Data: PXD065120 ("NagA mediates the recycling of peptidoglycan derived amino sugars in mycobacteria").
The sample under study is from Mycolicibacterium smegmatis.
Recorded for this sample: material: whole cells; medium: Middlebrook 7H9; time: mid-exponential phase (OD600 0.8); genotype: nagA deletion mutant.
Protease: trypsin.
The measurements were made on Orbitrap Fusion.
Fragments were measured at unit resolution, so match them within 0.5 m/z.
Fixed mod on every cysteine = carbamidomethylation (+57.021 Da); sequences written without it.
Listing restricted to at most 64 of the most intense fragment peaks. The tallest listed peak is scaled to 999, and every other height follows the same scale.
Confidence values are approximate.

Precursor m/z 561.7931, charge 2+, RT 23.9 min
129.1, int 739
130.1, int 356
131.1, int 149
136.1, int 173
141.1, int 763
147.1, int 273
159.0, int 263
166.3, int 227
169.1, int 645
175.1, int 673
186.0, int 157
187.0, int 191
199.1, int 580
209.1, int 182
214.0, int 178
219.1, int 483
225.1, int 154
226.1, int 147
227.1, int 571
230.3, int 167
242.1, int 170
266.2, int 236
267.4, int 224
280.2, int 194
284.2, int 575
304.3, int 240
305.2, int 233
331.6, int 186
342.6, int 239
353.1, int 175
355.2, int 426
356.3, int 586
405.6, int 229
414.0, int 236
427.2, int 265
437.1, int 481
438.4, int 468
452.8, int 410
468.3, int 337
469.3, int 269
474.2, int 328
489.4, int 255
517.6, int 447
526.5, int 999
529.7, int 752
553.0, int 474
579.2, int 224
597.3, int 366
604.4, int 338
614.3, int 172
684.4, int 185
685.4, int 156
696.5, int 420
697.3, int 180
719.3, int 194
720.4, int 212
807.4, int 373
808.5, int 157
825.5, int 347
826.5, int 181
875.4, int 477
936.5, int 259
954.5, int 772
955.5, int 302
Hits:
1. APEEVELAHK 0.99
Molecular formula: C49H79N13O17 | Calculated monoisotopic mass: 1121.5717 Da | Precursor error: -0.0 ppm | Matched intensity: 40% | Protein's organism: Mycolicibacterium smegmatis | Measured neutral mass: 1121.572 Da | Order taken from the database: none
Matched peaks: 129.1 y1-H2O, 141.1 a2, 147.1 y1, 169.1 b2, 266.2 y2-H2O, 280.2 b3-H2O, 284.2 y2, 355.2 y3, 427.2 b4, 468.3 y4, 526.5 y9^2+, 553.0 p-H2O^2+, 597.3 y5, 696.5 y6, 697.3 y6 M+1, 825.5 y7, 826.5 y7 M+1, 936.5 y8-H2O, 954.5 y8, 955.5 y8 M+1